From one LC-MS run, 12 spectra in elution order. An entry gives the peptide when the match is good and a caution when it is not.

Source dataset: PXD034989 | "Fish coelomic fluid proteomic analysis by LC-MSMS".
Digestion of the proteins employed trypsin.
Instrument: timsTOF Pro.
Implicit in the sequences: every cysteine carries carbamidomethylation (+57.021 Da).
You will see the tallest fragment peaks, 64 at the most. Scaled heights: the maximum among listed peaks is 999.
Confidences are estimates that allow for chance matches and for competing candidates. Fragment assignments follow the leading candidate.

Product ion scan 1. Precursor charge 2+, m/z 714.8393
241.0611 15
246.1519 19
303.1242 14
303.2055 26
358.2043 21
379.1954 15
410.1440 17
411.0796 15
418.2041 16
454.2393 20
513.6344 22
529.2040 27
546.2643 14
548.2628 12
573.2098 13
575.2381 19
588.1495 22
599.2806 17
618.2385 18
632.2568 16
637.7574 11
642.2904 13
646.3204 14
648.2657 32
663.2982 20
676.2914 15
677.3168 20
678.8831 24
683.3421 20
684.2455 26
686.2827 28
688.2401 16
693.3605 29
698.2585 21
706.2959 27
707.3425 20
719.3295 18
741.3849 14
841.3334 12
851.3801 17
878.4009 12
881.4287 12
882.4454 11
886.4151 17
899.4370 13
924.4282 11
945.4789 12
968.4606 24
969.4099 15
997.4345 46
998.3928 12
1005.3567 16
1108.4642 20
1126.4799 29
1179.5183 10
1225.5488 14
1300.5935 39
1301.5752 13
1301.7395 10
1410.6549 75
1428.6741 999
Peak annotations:
303.2055: y3 +VGK
693.3605: y6 +NFE
881.4287: y8 +ST
968.4606: y9 +S
1300.5935: y12 +ATC
997.4345: b9
1126.4799: b10 +E
1225.5488: b11 +V
642.2904: y12-NH3++
1108.4642: b10-H2O
1428.6741: precursor
Sequence: KATCSSTNFEVGK (very likely, 90%)
Calculated mass: 1427.6715 Da
Precursor error: -5.2 ppm
Explained intensity: 58%
Cleavages seen: 7 of 12
Order not fixed by the main ion series: A2-C4, S6-T7, N8-F9, G12-K13

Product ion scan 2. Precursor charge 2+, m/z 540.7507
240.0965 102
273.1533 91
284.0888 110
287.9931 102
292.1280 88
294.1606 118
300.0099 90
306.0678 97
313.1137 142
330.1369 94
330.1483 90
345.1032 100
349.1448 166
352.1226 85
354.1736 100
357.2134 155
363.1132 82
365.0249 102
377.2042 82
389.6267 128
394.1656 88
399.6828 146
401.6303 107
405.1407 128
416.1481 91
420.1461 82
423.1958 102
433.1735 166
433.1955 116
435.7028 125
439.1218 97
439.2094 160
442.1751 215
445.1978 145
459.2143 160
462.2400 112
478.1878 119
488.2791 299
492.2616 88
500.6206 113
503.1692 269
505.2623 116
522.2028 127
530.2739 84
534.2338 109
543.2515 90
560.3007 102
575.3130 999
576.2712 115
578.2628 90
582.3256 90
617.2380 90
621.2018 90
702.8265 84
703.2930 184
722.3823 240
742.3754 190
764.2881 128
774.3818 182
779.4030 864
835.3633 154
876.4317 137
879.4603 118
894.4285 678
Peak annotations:
488.2791: y4
575.3130: y5 +S
722.3823: y6 +F
779.4030: y7 +G
894.4285: y8 +D
357.2134: y3-NH3
439.2094: y8-NH3++
284.0888: b3-H2O
292.1280: int. GFS
330.1369: int. SNQ
Sequence: ADDGFSNQVK (near certain, 99%)
Calculated mass: 1079.4884 Da
Precursor error: -1.4 ppm
Explained intensity: 36%
Cleavages seen: 5 of 9
Order not fixed by the main ion series: A1-D2, N7-K10

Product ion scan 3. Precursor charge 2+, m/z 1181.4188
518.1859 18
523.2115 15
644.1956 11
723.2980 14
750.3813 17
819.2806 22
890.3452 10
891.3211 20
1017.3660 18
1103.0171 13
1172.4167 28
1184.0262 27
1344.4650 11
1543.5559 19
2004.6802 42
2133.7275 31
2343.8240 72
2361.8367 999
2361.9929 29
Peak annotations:
523.2115: y4
723.2980: y6 +EA
1344.4650: y12
1543.5559: y14 +AQ
2004.6802: y18
2133.7275: y19 +E
518.1859: b4
819.2806: b7 +DGE
1172.4167: precursor-H2O++
2361.8367: precursor
Sequence: DLECDGEAQCSDGSDEAECSK (very likely, 90%)
Calculated mass: 2360.8315 Da
Precursor error: -3.6 ppm
Explained intensity: 85%
Cleavages seen: 7 of 20
Order not fixed by the main ion series: D1-L2, D5-E7, A8-Q9, C10-D15, E16-A17, E18-K21

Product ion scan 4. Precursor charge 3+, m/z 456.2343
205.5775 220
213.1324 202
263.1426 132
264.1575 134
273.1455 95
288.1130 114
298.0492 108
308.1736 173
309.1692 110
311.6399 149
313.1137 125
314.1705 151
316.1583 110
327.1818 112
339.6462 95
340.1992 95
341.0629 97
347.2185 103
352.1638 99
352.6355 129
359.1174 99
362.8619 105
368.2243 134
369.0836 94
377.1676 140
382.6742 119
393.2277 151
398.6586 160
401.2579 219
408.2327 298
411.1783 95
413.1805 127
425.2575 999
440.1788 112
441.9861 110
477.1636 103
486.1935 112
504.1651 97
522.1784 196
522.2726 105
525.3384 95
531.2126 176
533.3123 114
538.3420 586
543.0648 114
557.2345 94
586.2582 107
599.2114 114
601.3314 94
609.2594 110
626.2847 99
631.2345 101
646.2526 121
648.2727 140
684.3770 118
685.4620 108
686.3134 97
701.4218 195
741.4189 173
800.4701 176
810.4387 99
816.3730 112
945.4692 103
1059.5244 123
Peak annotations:
425.2575: y3 +HLR
213.1324: y3++
538.3420: y4 +I
945.4692: y7 +DEY
1059.5244: y9 +GG
308.1736: b3 +AHV
408.2327: y3-NH3
684.3770: y5-NH3
648.2727: b7-H2O
359.1174: int. GGDE
Sequence: AHVGGDEYIHLR (very likely, 90%)
Calculated mass: 1365.6789 Da
Precursor error: +1.6 ppm
Explained intensity: 30%
Cleavages seen: 4 of 11
Order not fixed by the main ion series: A1-V3, D6-Y8, H10-R12

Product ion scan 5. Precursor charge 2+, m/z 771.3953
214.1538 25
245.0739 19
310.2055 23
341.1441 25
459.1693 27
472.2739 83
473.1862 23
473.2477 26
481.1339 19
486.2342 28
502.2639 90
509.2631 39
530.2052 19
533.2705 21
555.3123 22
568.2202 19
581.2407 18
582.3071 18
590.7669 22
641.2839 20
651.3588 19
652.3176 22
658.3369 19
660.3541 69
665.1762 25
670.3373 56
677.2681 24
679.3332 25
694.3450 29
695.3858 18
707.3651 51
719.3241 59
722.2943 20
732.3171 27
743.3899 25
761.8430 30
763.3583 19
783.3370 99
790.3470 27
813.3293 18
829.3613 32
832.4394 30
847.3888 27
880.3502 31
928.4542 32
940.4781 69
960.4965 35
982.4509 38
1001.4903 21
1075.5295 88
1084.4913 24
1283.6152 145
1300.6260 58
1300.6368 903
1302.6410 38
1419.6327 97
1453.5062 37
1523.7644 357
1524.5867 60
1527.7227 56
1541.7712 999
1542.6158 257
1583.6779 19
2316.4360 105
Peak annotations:
472.2739: y4
660.3541: y6 +ST
832.4394: y8 +AT
960.4965: y9 +Q
1075.5295: y10 +D
1300.6368: y12 +PQ
707.3651: y13++ +L
555.3123: y5-H2O
743.3899: y7-H2O
1283.6152: y12-NH3
214.1538: a2
1541.7712: precursor
341.1441: int. PQD
641.2839: int. PQDQAT
Sequence: QLPQDQATSTPEVK (near certain, 99%)
Calculated mass: 1540.7733 Da
Precursor error: +1.8 ppm
Explained intensity: 52%
Cleavages seen: 7 of 13
Order not fixed by the main ion series: P3-Q4, A7-T8, S9-T10, P11-K14

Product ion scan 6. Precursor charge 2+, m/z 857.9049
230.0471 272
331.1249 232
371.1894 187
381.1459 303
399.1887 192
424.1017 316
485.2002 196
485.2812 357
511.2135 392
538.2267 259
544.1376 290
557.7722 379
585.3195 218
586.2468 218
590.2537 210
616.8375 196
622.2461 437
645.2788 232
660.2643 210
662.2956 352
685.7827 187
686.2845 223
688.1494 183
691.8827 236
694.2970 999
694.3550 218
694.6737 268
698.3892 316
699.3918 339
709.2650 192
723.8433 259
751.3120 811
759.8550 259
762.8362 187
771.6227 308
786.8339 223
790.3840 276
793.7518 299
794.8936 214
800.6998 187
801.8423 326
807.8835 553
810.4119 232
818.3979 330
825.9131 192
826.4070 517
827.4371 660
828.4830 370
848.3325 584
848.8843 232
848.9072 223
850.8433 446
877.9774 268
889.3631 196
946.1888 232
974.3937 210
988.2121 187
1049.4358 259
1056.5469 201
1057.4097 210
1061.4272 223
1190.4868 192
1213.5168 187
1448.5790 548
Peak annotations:
485.2812: y5
698.3892: y7 +VN
827.4371: y8 +E
399.1887: b4
660.2643: b6 +NM[Oxidation]
810.4119: y8-NH3
1213.5168: b11-NH3
371.1894: a4
848.9072: precursor-H2O++
Sequence: TPAENM[Oxidation]EVEVNPGGVR (very likely, 90%)
Calculated mass: 1713.7992 Da
Precursor error: -2.3 ppm
Explained intensity: 13%
Cleavages seen: 5 of 15
Order not fixed by the main ion series: T1-E4, N5-M6, E7-V8, V10-N11, P12-R16

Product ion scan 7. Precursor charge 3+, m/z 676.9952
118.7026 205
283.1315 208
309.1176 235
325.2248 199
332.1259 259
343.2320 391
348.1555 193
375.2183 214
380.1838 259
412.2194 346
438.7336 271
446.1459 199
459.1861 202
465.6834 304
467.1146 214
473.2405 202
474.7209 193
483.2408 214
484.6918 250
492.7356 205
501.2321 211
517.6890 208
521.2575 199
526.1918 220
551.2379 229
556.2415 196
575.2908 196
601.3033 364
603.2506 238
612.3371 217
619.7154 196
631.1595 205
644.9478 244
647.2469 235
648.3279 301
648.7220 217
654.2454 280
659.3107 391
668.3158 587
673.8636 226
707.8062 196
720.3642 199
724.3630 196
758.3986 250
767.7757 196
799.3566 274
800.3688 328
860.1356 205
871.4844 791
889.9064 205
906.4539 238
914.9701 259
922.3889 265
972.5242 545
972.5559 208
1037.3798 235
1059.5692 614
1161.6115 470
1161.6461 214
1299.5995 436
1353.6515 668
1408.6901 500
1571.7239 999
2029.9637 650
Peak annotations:
343.2320: y3 +PVK
758.3986: y6 +FMH
871.4844: y7 +L
972.5242: y8 +T
1059.5692: y9 +S
1408.6901: y12 +TM[Oxidation]T
325.2248: y3-H2O
Sequence: EASGLYTM[Oxidation]TSTLFMHPVK (very likely, 90%)
Calculated mass: 2027.9696 Da
Precursor error: -2.9 ppm
Explained intensity: 17%
Cleavages seen: 6 of 17
Order not fixed by the main ion series: E1-Y6, T7-T9, F13-H15, P16-K18

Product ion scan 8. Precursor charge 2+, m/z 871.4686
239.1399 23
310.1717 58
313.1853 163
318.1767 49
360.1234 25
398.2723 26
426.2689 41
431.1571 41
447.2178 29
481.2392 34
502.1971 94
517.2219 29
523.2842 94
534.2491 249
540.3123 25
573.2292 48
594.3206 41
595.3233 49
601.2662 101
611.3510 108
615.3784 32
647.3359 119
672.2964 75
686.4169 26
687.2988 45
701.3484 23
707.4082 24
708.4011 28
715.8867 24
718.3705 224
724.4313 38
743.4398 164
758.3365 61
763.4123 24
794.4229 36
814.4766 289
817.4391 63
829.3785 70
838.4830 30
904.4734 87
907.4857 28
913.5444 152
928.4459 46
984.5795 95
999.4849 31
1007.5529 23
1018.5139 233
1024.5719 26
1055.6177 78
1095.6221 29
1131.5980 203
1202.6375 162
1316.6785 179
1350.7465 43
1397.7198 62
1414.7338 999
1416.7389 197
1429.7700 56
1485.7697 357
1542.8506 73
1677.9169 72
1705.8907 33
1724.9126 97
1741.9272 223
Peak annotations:
318.1767: y3 +GNK
447.2178: y4 +E
534.2491: y5 +S
647.3359: y6 +I
718.3705: y7 +A
817.4391: y8 +V
904.4734: y9 +S
1018.5139: y10 +N
1131.5980: y11 +L
1202.6375: y12 +A
1316.6785: y13 +N
1429.7700: y14 +L
1542.8506: y15 +L
313.1853: b3 +AQL
426.2689: b4 +L
540.3123: b5 +N
611.3510: b6 +A
724.4313: b7 +L
838.4830: b8 +N
1024.5719: b10 +SV
1095.6221: b11 +A
517.2219: y5-NH3
701.3484: y7-NH3
763.4123: y15-NH3++
523.2842: b5-NH3
594.3206: b6-NH3
707.4082: b7-NH3
907.4857: b9-H2O
1007.5529: b10-NH3
398.2723: a4
Sequence: AQLLNALNSVAISEGNK (very likely, 90%)
Calculated mass: 1740.9370 Da
Precursor error: -8.2 ppm
Explained intensity: 40%
Cleavages seen: 13 of 16
Order not fixed by the main ion series: A1-Q2, G15-K17

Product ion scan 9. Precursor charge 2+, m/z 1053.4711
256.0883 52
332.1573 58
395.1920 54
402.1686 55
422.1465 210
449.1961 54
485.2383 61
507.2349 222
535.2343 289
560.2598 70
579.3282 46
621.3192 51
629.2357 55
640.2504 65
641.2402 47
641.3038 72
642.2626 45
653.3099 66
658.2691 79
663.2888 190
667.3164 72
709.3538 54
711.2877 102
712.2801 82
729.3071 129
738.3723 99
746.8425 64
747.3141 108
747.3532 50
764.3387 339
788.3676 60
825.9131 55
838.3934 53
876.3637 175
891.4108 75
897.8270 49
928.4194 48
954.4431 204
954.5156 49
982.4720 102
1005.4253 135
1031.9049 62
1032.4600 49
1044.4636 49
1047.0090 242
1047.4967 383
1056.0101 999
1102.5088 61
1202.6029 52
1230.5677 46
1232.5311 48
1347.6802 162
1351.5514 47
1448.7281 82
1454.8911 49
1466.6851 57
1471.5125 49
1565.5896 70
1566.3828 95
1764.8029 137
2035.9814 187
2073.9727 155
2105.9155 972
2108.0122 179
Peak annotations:
738.3723: y6
954.4431: y8 +SE
1230.5677: y10 +EF
658.2691: b6
729.3071: b7 +A
876.3637: b8 +F
1005.4253: b9 +E
640.2504: b6-H2O
641.2402: b6-NH3
711.2877: b7-H2O
712.2801: b7-NH3
1351.5514: b12-NH3
1044.4636: precursor-H2O++
2105.9155: precursor
Sequence: ENVDEAAFEFSETETM[Oxidation]LK (very likely, 90%)
Calculated mass: 2104.9147 Da
Precursor error: +6.2 ppm
Explained intensity: 27%
Cleavages seen: 6 of 17
Order not fixed by the main ion series: E1-A6, S11-E12, T13-K18

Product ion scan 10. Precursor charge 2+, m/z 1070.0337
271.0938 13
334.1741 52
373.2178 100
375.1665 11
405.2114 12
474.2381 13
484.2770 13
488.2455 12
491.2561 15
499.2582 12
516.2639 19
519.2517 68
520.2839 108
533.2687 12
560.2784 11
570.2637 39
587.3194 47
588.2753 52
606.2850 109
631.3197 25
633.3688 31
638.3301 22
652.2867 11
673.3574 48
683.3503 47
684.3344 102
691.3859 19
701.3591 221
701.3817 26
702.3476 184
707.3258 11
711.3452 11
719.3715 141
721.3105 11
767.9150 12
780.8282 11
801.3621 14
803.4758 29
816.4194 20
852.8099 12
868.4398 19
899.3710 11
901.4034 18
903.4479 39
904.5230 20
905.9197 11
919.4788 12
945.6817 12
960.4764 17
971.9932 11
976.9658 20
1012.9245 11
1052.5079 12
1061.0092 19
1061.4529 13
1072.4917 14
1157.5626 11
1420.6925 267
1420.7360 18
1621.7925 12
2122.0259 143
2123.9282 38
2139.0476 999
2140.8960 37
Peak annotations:
373.2178: y3 +PTR
520.2839: y4 +F
633.3688: y5 +L
803.4758: y7 +GL
904.5230: y8 +T
1420.6925: y13
976.9658: y18++
334.1741: b3 +SVF
405.2114: b4 +A
519.2517: b5 +N
606.2850: b6 +S
719.3715: b7 +L
816.4194: b8 +P
903.4479: b9 +S
960.4764: b10 +G
588.2753: b6-H2O
701.3591: b7-H2O
702.3476: b7-NH3
491.2561: a5
1061.0092: precursor-H2O++
2139.0476: precursor
Sequence: SVFANSLPSGCDTGLLFPTR (near certain, 98%)
Calculated mass: 2138.0466 Da
Precursor error: +2.9 ppm
Explained intensity: 72%
Cleavages seen: 14 of 19
Order not fixed by the main ion series: S1-V2, C11-D12, G14-L15, P18-R20

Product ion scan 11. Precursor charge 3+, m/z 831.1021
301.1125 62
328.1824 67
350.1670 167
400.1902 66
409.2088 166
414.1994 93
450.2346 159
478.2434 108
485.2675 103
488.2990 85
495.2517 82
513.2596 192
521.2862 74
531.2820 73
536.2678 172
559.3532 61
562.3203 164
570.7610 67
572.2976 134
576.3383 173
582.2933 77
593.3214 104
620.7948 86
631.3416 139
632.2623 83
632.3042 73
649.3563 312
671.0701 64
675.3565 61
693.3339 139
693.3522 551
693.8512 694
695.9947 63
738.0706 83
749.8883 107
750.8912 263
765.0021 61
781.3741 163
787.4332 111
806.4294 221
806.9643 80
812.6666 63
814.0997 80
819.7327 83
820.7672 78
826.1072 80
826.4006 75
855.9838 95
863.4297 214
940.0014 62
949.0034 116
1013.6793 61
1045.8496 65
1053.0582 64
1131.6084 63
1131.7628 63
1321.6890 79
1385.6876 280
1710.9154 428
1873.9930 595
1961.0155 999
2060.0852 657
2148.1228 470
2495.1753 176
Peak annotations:
488.2990: y4
1385.6876: y12
693.3522: y12++
749.8883: y13++ +I
806.4294: y14++ +I
1710.9154: y15 +V
855.9838: y15++
1873.9930: y16 +Y
1961.0155: y17 +S
2060.0852: y18 +V
531.2820: b6
781.3741: b8 +SY
1321.6890: y12-CH4SO
414.1994: b5-H2O
513.2596: b6-H2O
350.1670: int. VSY
693.8512: y12++ 13C
Sequence: GSSISVSYVIIPM[Oxidation]TLGNHMIEVK (toss-up, 55%) or GSSISVSYVIIPMTLGNHM[Oxidation]IEVK (long shot, 30%)
Too few site-determining ions to place the modification firmly.

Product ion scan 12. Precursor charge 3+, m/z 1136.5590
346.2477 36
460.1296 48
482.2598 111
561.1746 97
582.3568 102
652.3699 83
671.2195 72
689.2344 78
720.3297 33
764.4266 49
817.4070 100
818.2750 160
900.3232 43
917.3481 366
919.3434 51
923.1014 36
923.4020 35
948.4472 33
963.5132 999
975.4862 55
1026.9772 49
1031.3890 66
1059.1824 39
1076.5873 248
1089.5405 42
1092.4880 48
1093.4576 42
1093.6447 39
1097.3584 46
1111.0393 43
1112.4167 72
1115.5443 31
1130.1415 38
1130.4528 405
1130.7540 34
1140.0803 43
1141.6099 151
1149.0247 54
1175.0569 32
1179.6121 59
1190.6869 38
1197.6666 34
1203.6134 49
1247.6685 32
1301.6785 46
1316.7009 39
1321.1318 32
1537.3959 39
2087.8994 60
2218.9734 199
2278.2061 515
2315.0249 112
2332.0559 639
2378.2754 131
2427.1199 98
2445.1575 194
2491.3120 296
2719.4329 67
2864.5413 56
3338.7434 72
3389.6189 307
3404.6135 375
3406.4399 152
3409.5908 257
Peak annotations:
963.5132: y8
482.2598: y8++
1076.5873: y9 +L
652.3699: y11++ +NL
2278.2061: y21
2491.3120: y23 +NV
2719.4329: y25 +EV
460.1296: b4
561.1746: b5 +T
689.2344: b6 +Q
818.2750: b7 +E
917.3481: b8 +V
1031.3890: b9 +N
1130.4528: b10 +V
2218.9734: b21
2332.0559: b22 +L
2445.1575: b23 +L
764.4266: y13-NH3++
671.2195: b6-H2O
900.3232: b8-NH3
2087.8994: b20-NH3
2315.0249: b22-NH3
2427.1199: b23-H2O
Sequence: NDDDTQEVNVGGGTNSFLLQNLLPNTEYLVK (very likely, 90%)
Calculated mass: 3406.6529 Da
Precursor error: +0.7 ppm
Explained intensity: 62%
Cleavages seen: 11 of 30
Order not fixed by the main ion series: N1-D4, G11-Q20, P24-K31